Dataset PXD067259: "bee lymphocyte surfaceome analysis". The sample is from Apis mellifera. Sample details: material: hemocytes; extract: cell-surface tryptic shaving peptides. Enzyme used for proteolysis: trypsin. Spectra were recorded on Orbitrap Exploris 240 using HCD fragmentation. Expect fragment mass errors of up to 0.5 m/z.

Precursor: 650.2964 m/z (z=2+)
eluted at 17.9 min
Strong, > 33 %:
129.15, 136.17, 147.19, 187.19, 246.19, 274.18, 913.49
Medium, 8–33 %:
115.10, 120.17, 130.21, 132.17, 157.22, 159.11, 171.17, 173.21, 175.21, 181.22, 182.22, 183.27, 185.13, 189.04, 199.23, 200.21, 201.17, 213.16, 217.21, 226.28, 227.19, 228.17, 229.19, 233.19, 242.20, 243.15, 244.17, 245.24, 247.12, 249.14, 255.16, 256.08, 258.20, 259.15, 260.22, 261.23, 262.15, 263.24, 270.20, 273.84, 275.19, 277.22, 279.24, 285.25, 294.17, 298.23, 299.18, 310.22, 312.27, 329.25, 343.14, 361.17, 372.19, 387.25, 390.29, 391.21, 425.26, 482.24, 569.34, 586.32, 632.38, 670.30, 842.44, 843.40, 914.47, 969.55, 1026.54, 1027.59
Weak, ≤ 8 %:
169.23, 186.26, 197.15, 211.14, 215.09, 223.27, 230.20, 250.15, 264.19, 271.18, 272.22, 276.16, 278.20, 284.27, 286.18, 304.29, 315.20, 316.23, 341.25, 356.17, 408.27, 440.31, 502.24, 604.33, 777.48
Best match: SWIAGDTSGDYK
Confidence: 99%
PTMs: none; Chemical formula: C57H82N14O21; Calculated monoisotopic mass: 1298.5779 Da; Error: +0.3 ppm; Source protein: Annexin (LOC412487, A0A7M7L4W3); Precursor neutral mass: 1298.578 Da
Interpreted peaks: 129.15 -> y1-H2O, 136.17 -> Y immonium, 147.19 -> y1, 159.11 -> W immonium, 246.19 -> a2, 256.08 -> b2-H2O, 274.18 -> b2, 310.22 -> y2, 387.25 -> b3, 408.27 -> y3-NH3, 425.26 -> y3, 440.31 -> b4-H2O, 482.24 -> y4, 569.34 -> y5, 670.30 -> y6, 842.44 -> y8, 843.40 -> y8 iso1, 913.49 -> y9, 914.47 -> y9 iso1, 1026.54 -> y10, 1027.59 -> y10 iso1